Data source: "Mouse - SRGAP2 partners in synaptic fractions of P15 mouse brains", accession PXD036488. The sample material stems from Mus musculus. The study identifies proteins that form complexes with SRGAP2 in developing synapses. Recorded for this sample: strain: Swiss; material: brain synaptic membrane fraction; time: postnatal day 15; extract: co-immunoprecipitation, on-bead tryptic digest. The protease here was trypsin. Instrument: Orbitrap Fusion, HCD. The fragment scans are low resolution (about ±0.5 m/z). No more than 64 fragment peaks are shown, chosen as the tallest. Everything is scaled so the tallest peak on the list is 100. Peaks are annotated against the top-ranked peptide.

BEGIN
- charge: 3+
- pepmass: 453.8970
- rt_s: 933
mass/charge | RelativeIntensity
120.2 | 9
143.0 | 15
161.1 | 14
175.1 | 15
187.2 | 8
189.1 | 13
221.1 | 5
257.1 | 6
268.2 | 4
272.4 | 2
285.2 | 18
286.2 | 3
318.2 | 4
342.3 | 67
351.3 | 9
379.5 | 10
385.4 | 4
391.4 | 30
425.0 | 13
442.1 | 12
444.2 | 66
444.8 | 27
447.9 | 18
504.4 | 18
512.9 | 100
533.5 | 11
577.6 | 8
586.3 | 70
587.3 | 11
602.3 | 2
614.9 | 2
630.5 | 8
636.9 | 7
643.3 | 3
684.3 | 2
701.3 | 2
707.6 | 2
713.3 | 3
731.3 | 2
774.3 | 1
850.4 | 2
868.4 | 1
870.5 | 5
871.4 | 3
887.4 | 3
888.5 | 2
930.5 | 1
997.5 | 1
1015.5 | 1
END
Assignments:
175.1 y1 +R
701.3 y5
351.3 y5^2+
887.4 y7 +GE
444.2 y7^2+
512.9 y8^2+ +H
586.3 y9^2+ +F
391.4 y9^3+
636.9 y10^2+ +T
425.0 y10^3+
189.1 b2 +ST
684.3 y5-NH3
870.5 y7-NH3
318.2 b3-H2O
161.1 a2
342.3 y8^3+ or y5-H2O^2+
577.6 y9-H2O^2+ or y9-NH3^2+
447.9 p-H2O^3+
120.2 imm F
871.4 y7-NH3 M+1
888.5 y7 M+1
Putative peptide: STFHGEQLRER, 0.99
Modified residues: none
Chemical formula: C57H90N20O19
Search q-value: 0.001
Protein: Serine/threonine-protein kinase MARK1 (Mark1, Q8VHJ5)
Species: Mus musculus